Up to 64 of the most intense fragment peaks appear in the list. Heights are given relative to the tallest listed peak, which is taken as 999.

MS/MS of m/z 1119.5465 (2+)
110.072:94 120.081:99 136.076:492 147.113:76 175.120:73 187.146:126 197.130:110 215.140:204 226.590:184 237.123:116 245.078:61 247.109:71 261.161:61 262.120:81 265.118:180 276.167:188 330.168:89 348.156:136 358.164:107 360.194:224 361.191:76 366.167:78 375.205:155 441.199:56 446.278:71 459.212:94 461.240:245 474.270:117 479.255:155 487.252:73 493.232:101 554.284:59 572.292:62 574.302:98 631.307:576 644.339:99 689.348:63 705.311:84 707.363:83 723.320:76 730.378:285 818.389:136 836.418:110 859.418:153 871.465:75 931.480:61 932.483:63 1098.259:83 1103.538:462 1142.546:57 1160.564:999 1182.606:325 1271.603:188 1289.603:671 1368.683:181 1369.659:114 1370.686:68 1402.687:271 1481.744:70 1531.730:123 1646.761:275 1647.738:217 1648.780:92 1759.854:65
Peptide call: LTYTLDEIEGPFEVGSD[Dehydrated]GSVK (70%) / LTYTLDEIEGPFEVGSDGS[Dehydrated]VK (15%)
Precursor neutral mass: 2237.078 Da
Labelled peaks for the first candidate:
147.11	y1
487.25	y5
631.31	y7
730.38	y8
859.42	y9
1103.54	y11
1160.56	y12
1289.60	y13
1402.69	y14
1531.73	y15
1646.76	y16
1759.85	y17
215.14	b2
479.26	b4
707.36	b6
1142.55	y12-H2O
1271.60	y13-H2O
197.13	b2-H2O
360.19	b3-H2O
461.24	b4-H2O
689.35	b6-H2O
818.39	b7-H2O
931.48	b8-H2O
187.15	a2
237.12	int TY-CO
245.08	int DE
247.11	int TY-H2O
265.12	int TY
330.17	int TLD
348.16	int TYT-H2O
358.16	int LDE
366.17	int TYT
459.21	int TLDE
493.23	int YTLD
120.08	immonium F
136.08	immonium Y
932.48	b8-H2O iso1

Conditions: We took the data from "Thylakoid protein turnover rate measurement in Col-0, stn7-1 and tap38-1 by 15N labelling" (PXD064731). The sample was taken from Arabidopsis thaliana. Experimental condition: strain: Col-0; genotype: wild type; treatment: 15N metabolic labelling. Protein digestion was performed with trypsin. MS/MS on Orbitrap Exploris 240, fragmentation by HCD.